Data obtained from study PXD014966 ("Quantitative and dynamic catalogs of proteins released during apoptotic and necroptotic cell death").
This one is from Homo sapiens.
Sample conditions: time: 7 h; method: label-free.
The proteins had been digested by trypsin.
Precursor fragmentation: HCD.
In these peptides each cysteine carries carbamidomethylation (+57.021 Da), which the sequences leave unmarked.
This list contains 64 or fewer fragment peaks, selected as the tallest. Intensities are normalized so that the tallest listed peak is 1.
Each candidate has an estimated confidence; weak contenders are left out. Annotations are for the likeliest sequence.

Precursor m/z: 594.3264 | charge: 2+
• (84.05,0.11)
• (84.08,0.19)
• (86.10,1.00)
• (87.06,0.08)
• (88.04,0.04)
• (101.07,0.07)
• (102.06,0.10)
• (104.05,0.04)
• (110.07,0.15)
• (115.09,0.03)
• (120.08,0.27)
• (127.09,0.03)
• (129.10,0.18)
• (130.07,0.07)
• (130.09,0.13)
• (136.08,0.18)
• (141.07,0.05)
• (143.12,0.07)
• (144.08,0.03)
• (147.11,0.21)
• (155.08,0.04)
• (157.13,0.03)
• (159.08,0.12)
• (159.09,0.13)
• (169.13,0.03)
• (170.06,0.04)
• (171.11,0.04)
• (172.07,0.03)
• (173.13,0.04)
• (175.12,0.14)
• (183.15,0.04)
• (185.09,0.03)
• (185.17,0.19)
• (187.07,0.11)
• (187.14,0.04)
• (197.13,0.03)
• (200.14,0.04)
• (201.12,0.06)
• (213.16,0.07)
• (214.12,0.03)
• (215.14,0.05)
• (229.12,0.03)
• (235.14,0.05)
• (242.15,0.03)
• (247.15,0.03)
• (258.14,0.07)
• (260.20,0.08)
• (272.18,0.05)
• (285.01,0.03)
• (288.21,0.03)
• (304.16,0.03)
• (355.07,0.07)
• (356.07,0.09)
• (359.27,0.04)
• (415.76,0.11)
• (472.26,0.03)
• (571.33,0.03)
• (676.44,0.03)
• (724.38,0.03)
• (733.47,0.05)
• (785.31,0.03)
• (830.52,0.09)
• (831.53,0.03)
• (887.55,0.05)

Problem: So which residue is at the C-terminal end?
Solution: The residue is lysine (K).

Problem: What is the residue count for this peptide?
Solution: A total of 12 residues.

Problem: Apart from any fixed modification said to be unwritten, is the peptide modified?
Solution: No modifications to list.

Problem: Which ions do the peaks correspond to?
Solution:
imm. E-18 84.05
imm. K-17 84.08
imm. L/I 86.10
imm. N 87.06
imm. E 102.06
imm. F 120.08
internal GP-28 127.09
y1-18 129.10
y1-17 130.09
y1 147.11
internal GP 155.08
a2 159.08
internal NG 172.07
internal IV-28 185.17
b2 187.07
internal IV 213.16
y2 260.20
y3 359.27
y8^2 415.76
internal PGGFIV 571.33
y6 676.44
y7 733.47
y8 830.52
y9 887.55

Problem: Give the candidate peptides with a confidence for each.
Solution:
#1 GENGPGGFIVLK [0.99]

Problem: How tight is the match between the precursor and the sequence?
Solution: Error +3.0 ppm vs. calculated m/z 594.3246.

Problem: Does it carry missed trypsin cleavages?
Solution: Zero missed sites.

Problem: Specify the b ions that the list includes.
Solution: b2.